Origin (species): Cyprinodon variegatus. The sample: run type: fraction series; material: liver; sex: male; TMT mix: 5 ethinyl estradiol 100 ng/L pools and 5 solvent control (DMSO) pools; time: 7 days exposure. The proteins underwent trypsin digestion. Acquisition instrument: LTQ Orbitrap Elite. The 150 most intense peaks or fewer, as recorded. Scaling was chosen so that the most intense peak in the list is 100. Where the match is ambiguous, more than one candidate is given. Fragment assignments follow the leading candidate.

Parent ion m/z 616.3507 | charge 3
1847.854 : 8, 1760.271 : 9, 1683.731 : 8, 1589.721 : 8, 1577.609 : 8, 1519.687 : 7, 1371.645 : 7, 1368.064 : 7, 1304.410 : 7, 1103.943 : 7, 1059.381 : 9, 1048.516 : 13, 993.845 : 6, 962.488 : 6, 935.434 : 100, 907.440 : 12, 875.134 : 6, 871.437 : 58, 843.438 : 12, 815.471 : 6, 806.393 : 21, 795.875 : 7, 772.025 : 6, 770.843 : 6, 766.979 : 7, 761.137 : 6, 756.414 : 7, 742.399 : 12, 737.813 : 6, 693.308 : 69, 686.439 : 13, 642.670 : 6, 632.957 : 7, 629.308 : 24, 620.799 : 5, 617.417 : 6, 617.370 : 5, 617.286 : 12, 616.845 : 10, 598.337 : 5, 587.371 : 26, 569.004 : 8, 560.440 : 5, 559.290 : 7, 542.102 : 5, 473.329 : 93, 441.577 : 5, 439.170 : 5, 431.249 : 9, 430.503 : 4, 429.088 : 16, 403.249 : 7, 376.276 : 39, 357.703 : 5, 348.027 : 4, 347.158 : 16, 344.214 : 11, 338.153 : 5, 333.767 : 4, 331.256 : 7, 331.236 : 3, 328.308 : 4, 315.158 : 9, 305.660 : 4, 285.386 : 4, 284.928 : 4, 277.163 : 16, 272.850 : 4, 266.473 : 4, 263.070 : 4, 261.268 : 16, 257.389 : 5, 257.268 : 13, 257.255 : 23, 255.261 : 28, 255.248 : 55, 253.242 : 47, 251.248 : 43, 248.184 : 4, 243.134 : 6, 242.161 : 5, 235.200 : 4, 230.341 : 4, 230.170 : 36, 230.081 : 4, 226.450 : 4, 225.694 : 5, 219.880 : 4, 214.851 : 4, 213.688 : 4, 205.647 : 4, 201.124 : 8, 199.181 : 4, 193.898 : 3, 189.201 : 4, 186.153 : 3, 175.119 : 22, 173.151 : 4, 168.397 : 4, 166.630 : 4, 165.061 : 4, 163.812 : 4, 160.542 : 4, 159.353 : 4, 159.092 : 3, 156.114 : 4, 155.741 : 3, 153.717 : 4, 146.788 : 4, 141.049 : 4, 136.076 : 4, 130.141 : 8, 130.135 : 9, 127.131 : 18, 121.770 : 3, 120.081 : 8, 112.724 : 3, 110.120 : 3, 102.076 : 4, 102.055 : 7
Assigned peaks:
- imm(E), 102.055
- reporter ion, 127.131
- reporter ion, 130.135
- reporter ion, 130.141
- intact tag, 230.170
- b1, 344.214
- y1, 376.276
- a2, 403.249
- b2, 431.249
- y2, 473.329
- y3, 587.371
- b4-CH4SO, 629.308
- y4, 686.439
- b4, 693.308
- b5, 806.393
- b6-CH4SO, 871.437
- a6, 907.440
- b6, 935.434
- b7, 1048.516
Proposed peptide: (tmt)-NSM(ox)DLEIIVNPK(tmt)
Conf.: confident
Modifications: a TMT 6/10/11-plex tag on the N-terminus, oxidation on M3 and a TMT 6/10/11-plex tag on K12; Formula: C75[13C]8H141N17[15N]2O25S; Precursor mass error: +1.5 ppm; Backbone bonds with an ion: 10 of 11; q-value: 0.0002; Neutral mass: 1846.030 Da